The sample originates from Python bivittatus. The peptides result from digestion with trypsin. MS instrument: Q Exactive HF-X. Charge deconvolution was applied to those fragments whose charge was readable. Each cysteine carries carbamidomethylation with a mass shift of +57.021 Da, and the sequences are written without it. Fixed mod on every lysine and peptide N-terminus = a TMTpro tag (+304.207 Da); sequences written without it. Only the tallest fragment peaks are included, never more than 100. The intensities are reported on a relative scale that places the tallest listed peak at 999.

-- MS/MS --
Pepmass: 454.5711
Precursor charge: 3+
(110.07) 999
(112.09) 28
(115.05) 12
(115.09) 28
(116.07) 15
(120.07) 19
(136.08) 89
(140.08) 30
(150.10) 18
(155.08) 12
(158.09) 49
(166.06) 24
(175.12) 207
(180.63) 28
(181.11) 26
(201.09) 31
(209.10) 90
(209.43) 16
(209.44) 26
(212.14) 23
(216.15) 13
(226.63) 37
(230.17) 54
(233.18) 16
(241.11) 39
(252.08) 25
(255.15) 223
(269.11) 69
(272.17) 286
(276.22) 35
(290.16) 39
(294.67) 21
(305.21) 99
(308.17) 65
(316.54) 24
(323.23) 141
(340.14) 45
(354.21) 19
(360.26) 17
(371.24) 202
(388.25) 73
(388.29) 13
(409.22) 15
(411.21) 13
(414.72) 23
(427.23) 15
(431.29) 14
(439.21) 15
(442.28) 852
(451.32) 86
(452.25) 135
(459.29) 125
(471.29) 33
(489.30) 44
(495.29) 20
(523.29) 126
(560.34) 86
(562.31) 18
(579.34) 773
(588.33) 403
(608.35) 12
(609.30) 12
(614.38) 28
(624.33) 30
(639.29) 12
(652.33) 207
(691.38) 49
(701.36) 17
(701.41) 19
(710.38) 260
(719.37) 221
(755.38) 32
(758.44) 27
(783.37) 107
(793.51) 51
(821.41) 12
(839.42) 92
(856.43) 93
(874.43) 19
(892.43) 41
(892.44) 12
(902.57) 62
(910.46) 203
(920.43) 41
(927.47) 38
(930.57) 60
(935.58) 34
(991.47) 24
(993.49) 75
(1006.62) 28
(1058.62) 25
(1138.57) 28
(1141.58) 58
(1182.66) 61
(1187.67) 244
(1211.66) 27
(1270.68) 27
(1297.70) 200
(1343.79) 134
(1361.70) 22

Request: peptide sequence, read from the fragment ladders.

The precursor sits at m/z 454.5711 with charge 3+, so the neutral mass is 1360.691 Da.

Beginning at water plus a proton (19.018), read the y ions from the C-terminus:
y1 175.12: +156.10 = R
y2 272.17: +97.05 = P
y3 371.24: +99.07 = V
y4 442.28: +71.04 = A
y5 579.34: +137.06 = H
y6 710.38: +131.04 = M
y7 839.42: +129.04 = E
y8 910.46: +71.04 = A
The whole peptide (MH+) lies 451.24 above the last y ion, matching M(+15.99) with the terminal +304.21

Starting from a proton (1.007), the b series reads from the N-terminus:
b1 452.25: +451.24 = M(+15.99) with the terminal +304.21
b2 523.29: +71.04 = A
b3 652.33: +129.04 = E
b4 783.37: +131.04 = M
b5 920.43: +137.06 = H
b6 991.47: +71.04 = A
Gap from the last b ion to MH+ - H2O: 352.22 = residues left unassigned

The sequence assigned to this spectrum is M[Oxidation]AEMHAVPR, and its computed mass is 1360.692 Da.

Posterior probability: 99%
Fragment assignments: 175.12 = y1; 272.17 = y2; 371.24 = y3; 442.28 = y4; 579.34 = y5; 710.38 = y6; 839.42 = y7; 910.46 = y8; 452.25 = b1; 523.29 = b2; 652.33 = b3; 783.37 = b4; 920.43 = b5; 991.47 = b6; 158.09 = y1-NH3; 255.15 = y2-NH3; 354.21 = y3-NH3; 562.31 = y5-NH3; 821.41 = y7-H2O; 411.21 = y7-H2O++; 892.44 = y8-H2O; 459.29 = b2-CH4SO; 588.33 = b3-CH4SO; 719.37 = b4-CH4SO; 856.43 = b5-CH4SO; 927.47 = b6-CH4SO; 495.29 = a2; 624.33 = a3; 755.38 = a4; 892.43 = a5; 1361.70 = p; 181.11 = int. HA-CO; 201.09 = int. AE; 209.10 = int. HA; 241.11 = int. MH-CO; 269.11 = int. MH; 308.17 = int. HAV; 340.14 = int. MHA; 439.21 = int. MHAV; 110.07 = imm(H); 112.09 = imm(R-NH3); 305.21 = cleaved tag